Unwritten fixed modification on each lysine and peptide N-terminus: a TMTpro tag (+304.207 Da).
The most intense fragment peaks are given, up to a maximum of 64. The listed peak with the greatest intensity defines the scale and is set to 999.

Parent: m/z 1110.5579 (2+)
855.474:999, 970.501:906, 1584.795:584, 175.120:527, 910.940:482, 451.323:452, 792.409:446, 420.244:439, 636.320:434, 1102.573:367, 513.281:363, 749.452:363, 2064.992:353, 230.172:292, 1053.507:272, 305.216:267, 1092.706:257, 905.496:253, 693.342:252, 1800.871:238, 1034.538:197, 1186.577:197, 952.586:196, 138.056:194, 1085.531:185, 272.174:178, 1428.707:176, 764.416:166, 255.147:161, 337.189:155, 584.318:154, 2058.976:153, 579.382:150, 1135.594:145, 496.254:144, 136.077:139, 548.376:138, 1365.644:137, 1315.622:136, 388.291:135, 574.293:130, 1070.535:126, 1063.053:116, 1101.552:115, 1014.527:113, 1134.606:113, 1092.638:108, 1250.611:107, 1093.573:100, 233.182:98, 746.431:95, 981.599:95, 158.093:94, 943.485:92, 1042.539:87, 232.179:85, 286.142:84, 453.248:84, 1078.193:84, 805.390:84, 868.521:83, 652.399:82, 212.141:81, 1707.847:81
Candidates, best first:
* DTDGVLETDDTGIAPGSPR | almost certain
Chemical formula: C86[13C]7H151N23[15N]2O37 | Calculated mass: 2219.0878 Da | Error: +6.0 ppm | Share of listed intensity explained: 57% | Cleavages seen: 13 of 18 | Source protein: Receptor-type tyrosine-protein phosphatase zeta (Ptprz1, B9EKR1) | Protein's organism: Mus musculus | Measured neutral mass: 2219.101 Da | Residues whose order the peaks leave open: T2-D3, T11-I13, P15-S17
Labelled peaks:
- y1-NH3, 158.093
- y1, 175.120
- y2-NH3, 255.147
- y2, 272.174
- intact tag, 305.216
- b1, 420.244
- y5-NH3, 496.254
- y5, 513.281
- y6, 584.318
- b3, 636.320
- b4, 693.342
- a5, 764.416
- b5, 792.409
- y9, 855.474
- b6, 905.496
- y10, 970.501
- b7, 1034.538
- y11, 1085.531
- precursor-H2O^2, 1101.552
- b8, 1135.594
- y12, 1186.577
- b9, 1250.611
- y13, 1315.622
- b10, 1365.644
- y14, 1428.707
- y16, 1584.795
- b14, 1707.847
- y18, 1800.871

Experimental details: The material is from Mus musculus. The sample: run type: fraction series; material: hippocampus; fraction: 14. The enzyme used for digestion was trypsin. For these measurements the instrument was Orbitrap Exploris 480 and fragmentation was done by HCD.